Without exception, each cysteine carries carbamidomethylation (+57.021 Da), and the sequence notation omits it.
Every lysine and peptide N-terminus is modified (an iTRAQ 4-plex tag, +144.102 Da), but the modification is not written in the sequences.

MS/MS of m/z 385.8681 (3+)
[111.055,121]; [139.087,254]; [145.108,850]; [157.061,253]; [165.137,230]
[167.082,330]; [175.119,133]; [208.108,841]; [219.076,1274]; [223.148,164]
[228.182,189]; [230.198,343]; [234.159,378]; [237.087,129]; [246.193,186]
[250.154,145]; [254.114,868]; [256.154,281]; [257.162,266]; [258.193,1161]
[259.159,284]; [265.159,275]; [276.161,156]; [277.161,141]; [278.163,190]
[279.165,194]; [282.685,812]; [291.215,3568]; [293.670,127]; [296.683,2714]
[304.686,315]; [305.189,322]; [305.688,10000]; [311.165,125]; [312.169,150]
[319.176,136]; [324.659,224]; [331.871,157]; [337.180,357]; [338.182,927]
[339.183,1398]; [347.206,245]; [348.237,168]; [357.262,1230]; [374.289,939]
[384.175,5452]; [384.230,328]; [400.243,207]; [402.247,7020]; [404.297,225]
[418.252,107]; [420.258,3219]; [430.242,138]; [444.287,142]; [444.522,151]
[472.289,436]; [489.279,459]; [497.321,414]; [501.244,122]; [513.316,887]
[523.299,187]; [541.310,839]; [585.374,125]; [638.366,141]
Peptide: IVDS(ph)PEK (almost certain)
Mods: phosphorylation on S4 | Calculated mass: 1154.5828 Da | Matched intensity: 36% | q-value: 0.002 | Protein match: Kinetochore protein Nuf2 (NUF2, Q9BZD4) | Residues: 244-250 | Residues the ladder does not order: none
Peak labels: whole tag at 145.11, a1 at 230.20, y3-H2O++ at 250.15, b1 at 258.19, y3++ at 259.16, y1 at 291.22, y4-H3PO4++ at 293.67, b2 at 357.26, y2-H2O at 402.25, y2 at 420.26, b3 at 472.29, b4-H3PO4 at 541.31, b5-H3PO4 at 638.37

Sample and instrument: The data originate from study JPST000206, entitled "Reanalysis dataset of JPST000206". The biological material was derived from Homo sapiens. Experimental condition: strain: HCT116; material: cells; extract: IMAC phosphopeptide enrichment; itraq mix: metastatic clone (116, 117) and non-metastatic parent clone (114, 115). Proteins were proteolysed with trypsin. Mass spectrometer used: LTQ Orbitrap Velos.